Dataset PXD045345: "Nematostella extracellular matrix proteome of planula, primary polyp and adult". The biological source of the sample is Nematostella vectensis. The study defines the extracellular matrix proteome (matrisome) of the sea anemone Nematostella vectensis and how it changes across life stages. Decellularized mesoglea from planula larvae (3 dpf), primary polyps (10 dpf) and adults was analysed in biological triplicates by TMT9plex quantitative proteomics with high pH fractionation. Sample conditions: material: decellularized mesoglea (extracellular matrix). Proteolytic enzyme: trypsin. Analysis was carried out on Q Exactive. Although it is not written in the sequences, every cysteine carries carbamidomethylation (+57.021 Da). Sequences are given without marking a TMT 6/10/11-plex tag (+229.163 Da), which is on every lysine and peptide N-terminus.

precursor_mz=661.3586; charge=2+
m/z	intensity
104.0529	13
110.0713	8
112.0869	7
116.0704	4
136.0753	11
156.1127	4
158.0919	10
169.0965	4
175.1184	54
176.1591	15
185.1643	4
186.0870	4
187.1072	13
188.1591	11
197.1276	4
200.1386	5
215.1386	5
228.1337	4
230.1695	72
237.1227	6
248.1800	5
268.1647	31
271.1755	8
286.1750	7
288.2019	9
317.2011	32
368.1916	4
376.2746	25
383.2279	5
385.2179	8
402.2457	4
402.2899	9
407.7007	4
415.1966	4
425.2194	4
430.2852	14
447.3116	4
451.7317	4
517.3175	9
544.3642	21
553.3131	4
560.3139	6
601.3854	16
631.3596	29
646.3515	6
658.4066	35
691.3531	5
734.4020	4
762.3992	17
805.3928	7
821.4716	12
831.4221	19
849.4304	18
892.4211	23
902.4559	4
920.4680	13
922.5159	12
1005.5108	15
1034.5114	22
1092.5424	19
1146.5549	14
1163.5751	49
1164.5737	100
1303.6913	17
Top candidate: SISNMSANLR, 99%
Calculated mass: 1320.7023 Da
Mass error: +0.3 ppm
Share of listed intensity explained: 46%
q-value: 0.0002
Source protein: Uncharacterized protein (NEMVEDRAFT_v1g171940, A7SLQ1)
Protein positions: 784-793
Taxon: Nematostella vectensis
Measured neutral mass: 1320.703 Da
Fragment assignments: M immonium (104.0529); R-NH3 immonium (112.0869); y1-NH3 (158.0919); y1 (175.1184); cleaved tag (230.1695); y2-NH3 (271.1755); y2 (288.2019); b1 (317.2011); y3-NH3 (385.2179); y3 (402.2457); a2 (402.2899); b2 (430.2852); b3 (517.3175); y5 (560.3139); b4 (631.3596); y6 (691.3531); a5 (734.4020); b5 (762.3992); y7 (805.3928); b6-H2O (831.4221); b6 (849.4304); y8 (892.4211); b7-H2O (902.4559); b7 (920.4680); y9 (1005.5108); b8 (1034.5114)